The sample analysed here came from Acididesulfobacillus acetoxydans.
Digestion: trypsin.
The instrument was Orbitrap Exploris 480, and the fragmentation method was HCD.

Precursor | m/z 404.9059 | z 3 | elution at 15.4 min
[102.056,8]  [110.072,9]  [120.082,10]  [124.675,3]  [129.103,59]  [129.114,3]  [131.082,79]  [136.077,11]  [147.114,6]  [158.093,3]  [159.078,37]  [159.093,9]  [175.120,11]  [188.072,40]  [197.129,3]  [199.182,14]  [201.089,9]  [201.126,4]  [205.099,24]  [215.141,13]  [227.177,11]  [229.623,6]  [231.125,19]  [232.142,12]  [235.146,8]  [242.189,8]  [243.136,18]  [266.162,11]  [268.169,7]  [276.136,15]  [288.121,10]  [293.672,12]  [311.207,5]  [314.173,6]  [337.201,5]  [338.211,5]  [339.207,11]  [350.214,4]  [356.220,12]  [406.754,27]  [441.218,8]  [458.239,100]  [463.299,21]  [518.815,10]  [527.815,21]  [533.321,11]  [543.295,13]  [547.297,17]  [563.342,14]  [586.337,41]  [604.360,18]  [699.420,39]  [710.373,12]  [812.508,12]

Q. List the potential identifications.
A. SAELLLKPEGR
Confidence in the match: 99%
Lower-ranked matches: none close

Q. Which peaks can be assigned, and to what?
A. imm E (102.056), imm R (129.114), a2+ (131.082), y1-NH3+ (158.093), b2+ (159.078), y1+ (175.120), LL-CO internal (199.182), AE internal (201.089), EL-CO internal (215.141), LL internal (227.177), y4++ (229.623), y2+ (232.142), LK internal (242.189), EL internal (243.136), b3+ (288.121), y5++ (293.672), AEL internal (314.173), ELL-H2O internal (338.211), y6++ (350.214), ELL internal (356.220), y7++ (406.754), y4-NH3+ (441.218), y4+ (458.239), y8++ (463.299), y9-H2O++ (518.815), y9++ (527.815), y10++ (563.342), y5+ (586.337), y6+ (699.420), y7+ (812.508)

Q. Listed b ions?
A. b2 and b3.

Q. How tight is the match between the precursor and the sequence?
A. The theoretical m/z is 404.9031, which gives an error of +7.0 ppm.

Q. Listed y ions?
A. y1, y2, y4, y5, y6, y7, y8, y9 and y10.